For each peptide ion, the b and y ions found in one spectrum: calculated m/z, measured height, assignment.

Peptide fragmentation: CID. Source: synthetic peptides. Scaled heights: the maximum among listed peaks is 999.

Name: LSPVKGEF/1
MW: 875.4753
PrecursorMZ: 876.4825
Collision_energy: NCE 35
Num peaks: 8
397.2445 80 b4
480.2453 240 y4
525.3395 70 b5
579.3137 20 y5
582.3610 120 b6
676.3665 999 y6
711.4036 509 b7
763.3985 30 y7

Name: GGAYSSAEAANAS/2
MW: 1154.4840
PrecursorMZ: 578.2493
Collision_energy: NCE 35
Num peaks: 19
177.0870 31 y2
186.0873 77 b3
291.1299 277 y3
349.1506 61 b4
362.1670 154 y4
433.2041 338 y5
436.1827 77 b5
523.2147 77 b6
562.2467 246 y6
594.2518 92 b7
633.2839 77 y7
720.3159 92 y8
723.2944 446 b8
794.3315 384 b9
807.3479 92 y9
865.3687 999 b10
970.4113 31 y10
979.4116 338 b11
1050.4487 154 b12

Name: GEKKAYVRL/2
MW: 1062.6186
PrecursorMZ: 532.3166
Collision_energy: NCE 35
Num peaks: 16
288.2030 30 y2
315.1663 40 b3
375.2371 90 y6^2
387.2714 70 y3
439.2845 999 y7^2
443.2613 80 b4
466.7693 260 b8^2
503.8058 50 y8^2
514.2984 200 b5
550.3348 220 y4
621.3719 739 y5
677.3617 40 b6
749.4669 599 y6
776.4301 20 b7
877.5618 30 y7
932.5312 30 b8

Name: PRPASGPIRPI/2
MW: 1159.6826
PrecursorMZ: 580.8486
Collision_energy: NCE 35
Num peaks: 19
229.1547 50 y2
254.1611 360 b2
255.1452 40 b5^2
332.1823 20 b7^2
385.2558 10 y3
422.2510 10 b4
454.2716 30 y9^2
466.7749 849 b9^2
509.2831 20 b5
515.3013 50 b10^2
532.3222 80 y10^2
566.3045 40 b6
595.3926 20 y5
652.4141 40 y6
739.4461 60 y7
776.4413 80 b8
810.4832 20 y8
907.5359 999 y9
932.5425 10 b9